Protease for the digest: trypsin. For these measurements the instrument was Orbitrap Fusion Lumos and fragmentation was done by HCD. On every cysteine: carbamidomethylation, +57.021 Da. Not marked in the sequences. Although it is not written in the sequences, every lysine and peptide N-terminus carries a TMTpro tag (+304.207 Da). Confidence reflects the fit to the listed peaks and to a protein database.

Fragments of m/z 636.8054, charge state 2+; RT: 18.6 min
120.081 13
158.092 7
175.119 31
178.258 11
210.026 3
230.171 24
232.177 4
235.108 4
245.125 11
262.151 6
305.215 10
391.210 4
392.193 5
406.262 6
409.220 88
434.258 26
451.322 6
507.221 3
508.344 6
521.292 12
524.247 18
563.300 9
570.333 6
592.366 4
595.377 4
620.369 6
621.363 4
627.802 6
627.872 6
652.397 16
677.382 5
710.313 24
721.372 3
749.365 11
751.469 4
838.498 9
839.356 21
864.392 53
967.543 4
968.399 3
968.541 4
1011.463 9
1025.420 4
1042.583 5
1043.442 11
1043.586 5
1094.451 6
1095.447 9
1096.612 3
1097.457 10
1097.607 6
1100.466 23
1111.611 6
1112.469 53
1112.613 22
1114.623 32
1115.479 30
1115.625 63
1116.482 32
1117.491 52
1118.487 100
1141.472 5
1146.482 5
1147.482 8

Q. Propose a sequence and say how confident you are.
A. EEGEDFSR - 99%

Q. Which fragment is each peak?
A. 120.081 Imm-F | 158.092 y1-NH3 | 175.119 y1 | 245.125 y2-NH3 | 262.151 y2 | 305.215 cleaved tag | 391.210 y3-H2O | 392.193 y3-NH3 | 406.262 a1 | 409.220 y3 | 434.258 b1 | 507.221 y4-NH3 | 524.247 y4 | 563.300 b2 | 627.802 parent-H2O++ | 710.313 y6 | 721.372 a4 | 749.365 b4 | 839.356 y7 | 864.392 b5 | 1011.463 b6
Looks chimeric with: ESVGSGK, 2+, precursor 636.38. Ions: 451.322 y1 | 508.344 y2 | 521.292 b2 | 595.377 y3 | 652.397 y4 | 677.382 b4 | 751.469 y5 | 838.498 y6